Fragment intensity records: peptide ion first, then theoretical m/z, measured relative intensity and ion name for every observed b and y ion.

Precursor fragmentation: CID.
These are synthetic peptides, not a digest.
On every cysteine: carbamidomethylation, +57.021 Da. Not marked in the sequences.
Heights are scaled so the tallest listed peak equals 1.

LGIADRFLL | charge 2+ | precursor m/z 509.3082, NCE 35
171.113(0.08) (b2)
245.186(0.10) (y2)
284.197(0.16) (b3)
355.234(0.11) (b4)
387.219(0.11) (b7++)
392.254(0.03) (y3)
424.255(0.49) (y7++)
443.761(1.00) (b8++)
452.766(0.08) (y8++)
470.261(0.08) (b5)
548.355(0.08) (y4)
626.362(0.08) (b6)
663.382(0.43) (y5)
734.420(0.87) (y6)
773.430(0.48) (b7)
847.504(0.15) (y7)
886.515(0.41) (b8)
904.525(0.15) (y8)

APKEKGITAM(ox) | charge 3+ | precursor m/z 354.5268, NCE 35
166.053(0.14) (y1)
237.090(0.02) (y2)
277.668(0.02) (b5++)
338.138(0.06) (y3)
362.721(0.05) (b7++)
413.245(0.11) (b8++)
447.242(0.02) (y8++)
448.764(1.00) (b9++)
495.768(0.05) (y9++)

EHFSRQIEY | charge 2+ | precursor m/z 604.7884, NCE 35
182.081(0.06) (y1)
267.109(0.11) (b2)
311.124(0.09) (y2)
393.188(0.02) (b6++)
414.177(0.10) (b3)
424.208(0.09) (y3)
449.730(0.12) (b7++)
514.251(1.00) (b8++)
540.267(0.14) (y8++)
552.266(0.04) (y4)
657.310(0.02) (b5)
708.367(0.06) (y5)
785.369(0.05) (b6)
795.400(0.16) (y6)
898.453(0.21) (b7)
942.468(0.37) (y7)
1027.496(0.02) (b8)

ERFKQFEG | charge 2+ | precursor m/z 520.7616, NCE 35
205.082(0.07) (y2)
281.161(0.01) (b4++)
286.151(0.18) (b2)
304.656(0.01) (y5++)
345.190(0.08) (b5++)
352.150(0.21) (y3)
378.190(0.03) (y6++)
418.724(0.41) (b6++)
433.219(0.17) (b3)
456.240(1.00) (y7++)
480.209(0.12) (y4)
483.246(0.80) (b7++)
561.314(0.58) (b4)
608.304(0.06) (y5)
689.373(0.64) (b5)
755.372(0.16) (y6)
836.441(0.32) (b6)
911.473(0.02) (y7)

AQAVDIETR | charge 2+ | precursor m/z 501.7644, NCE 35
175.119(0.01) (y1)
200.103(0.34) (b2)
271.140(0.26) (b3)
276.167(0.05) (y2)
370.208(0.15) (b4)
405.209(0.10) (y3)
466.246(0.04) (y8++)
485.235(0.07) (b5)
518.293(0.08) (y4)
598.320(0.04) (b6)
633.320(0.48) (y5)
727.362(0.03) (b7)
732.389(0.40) (y6)
803.426(1.00) (y7)
828.410(0.01) (b8)

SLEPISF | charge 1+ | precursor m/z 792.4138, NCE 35
253.118(0.05) (y2)
330.166(0.07) (b3)
366.202(0.02) (y3)
427.219(0.04) (b4)
463.255(1.00) (y4)
540.303(0.27) (b5)
592.298(0.15) (y5)
627.335(0.68) (b6)

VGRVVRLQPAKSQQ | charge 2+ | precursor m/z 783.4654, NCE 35
313.198(0.14) (b3)
362.167(0.06) (y3)
390.764(0.03) (b7++)
412.267(0.05) (b4)
454.793(0.06) (b8++)
490.262(0.20) (y4)
511.335(0.11) (b5)
528.301(0.02) (y9++)
538.838(0.06) (b10++)
561.299(0.05) (y5)
602.885(0.49) (b11++)
627.370(0.02) (y11++)
646.401(0.20) (b12++)
658.352(0.78) (y6)
667.436(0.12) (b6)
705.420(0.15) (y12++)
710.431(1.00) (b13++)
733.931(0.11) (y13++)
899.495(0.11) (y8)
908.579(0.31) (b8)
1055.596(0.11) (y9)
1076.669(0.15) (b10)
1154.664(0.14) (y10)
1204.764(0.02) (b11)
1253.732(0.31) (y11)

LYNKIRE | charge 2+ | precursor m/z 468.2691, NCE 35
277.155(0.20) (b2)
304.162(0.17) (y2)
330.195(0.39) (y5++)
391.198(0.07) (b3)
394.742(0.37) (b6++)
411.727(0.55) (y6++)
417.246(0.45) (y3)
519.293(0.05) (b4)
545.341(0.29) (y4)
632.377(0.06) (b5)
659.383(1.00) (y5)
822.447(0.07) (y6)

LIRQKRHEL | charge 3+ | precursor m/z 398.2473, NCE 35
132.102(0.01) (y1)
199.605(0.02) (y3++)
320.219(0.09) (b5++)
383.277(0.19) (b3)
466.799(0.16) (b7++)
483.783(0.04) (y7++)
531.320(0.15) (b8++)
540.325(1.00) (y8++)

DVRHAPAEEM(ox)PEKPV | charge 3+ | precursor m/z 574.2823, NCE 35
215.139(0.33) (y2)
285.168(0.03) (y5++)
290.154(0.03) (b5++)
338.680(0.04) (b6++)
343.234(0.11) (y3)
358.686(0.06) (y6++)
371.204(0.06) (b3)
374.198(0.08) (b7++)
423.207(0.02) (y7++)
438.720(0.26) (b8++)
472.277(0.02) (y4)
487.729(0.03) (y8++)
503.241(0.45) (b9++)
508.263(0.16) (b4)
523.247(0.03) (y9++)
569.329(0.05) (y5)
579.300(0.15) (b5)
607.292(0.09) (y11++)
625.285(0.03) (b11++)
675.822(0.01) (y12++)
676.353(0.06) (b6)
689.806(0.35) (b12++)
716.365(0.12) (y6)
747.390(0.09) (b7)
753.854(1.00) (b13++)
802.380(0.03) (b14++)
803.406(0.02) (y14++)
845.407(0.05) (y7)
876.432(0.11) (b8)
974.450(0.05) (y8)
1005.475(0.06) (b9)
1045.487(0.01) (y9)
1142.540(0.03) (y10)
1152.510(0.08) (b10)

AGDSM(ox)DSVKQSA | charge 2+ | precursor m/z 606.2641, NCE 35
177.087(0.05) (y2)
244.093(0.01) (b3)
305.146(0.09) (y3)
331.125(0.04) (b4)
433.241(0.52) (y4)
454.195(0.03) (b9++)
478.160(0.05) (b5)
484.721(0.13) (y9++)
518.224(0.20) (b10++)
532.309(0.32) (y5)
542.235(0.14) (y10++)
561.740(1.00) (b11++)
570.745(0.13) (y11++)
593.187(0.10) (b6)
619.341(0.05) (y6)
680.219(0.15) (b7)
734.368(0.09) (y7)
779.288(0.40) (b8)
881.403(0.06) (y8)
907.383(0.25) (b9)
968.435(0.03) (y9)
1035.441(0.22) (b10)

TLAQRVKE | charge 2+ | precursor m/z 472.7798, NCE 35
148.060(0.02) (y1)
215.139(0.41) (b2)
276.155(0.11) (y2)
286.176(0.06) (b3)
330.195(0.03) (y5++)
335.206(0.02) (b6++)
365.714(0.51) (y6++)
375.224(0.05) (y3)
399.253(0.26) (b7++)
414.235(0.76) (b4)
422.256(0.35) (y7++)
531.325(0.07) (y4)
570.336(0.09) (b5)
659.383(0.19) (y5)
669.404(0.33) (b6)
730.421(1.00) (y6)
797.499(0.08) (b7)

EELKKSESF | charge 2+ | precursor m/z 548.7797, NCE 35
166.086(0.10) (y1)
253.118(0.41) (y2)
259.092(0.12) (b2)
363.195(0.05) (y6++)
372.177(0.03) (b3)
382.161(0.02) (y3)
419.737(0.79) (y7++)
422.724(0.08) (b7++)
466.240(1.00) (b8++)
469.193(0.03) (y4)
484.258(0.19) (y8++)
500.271(0.02) (b4)
597.288(0.45) (y5)
628.366(0.05) (b5)
715.398(0.02) (b6)
725.383(0.32) (y6)
838.467(0.36) (y7)
844.441(0.18) (b7)
931.473(0.07) (b8)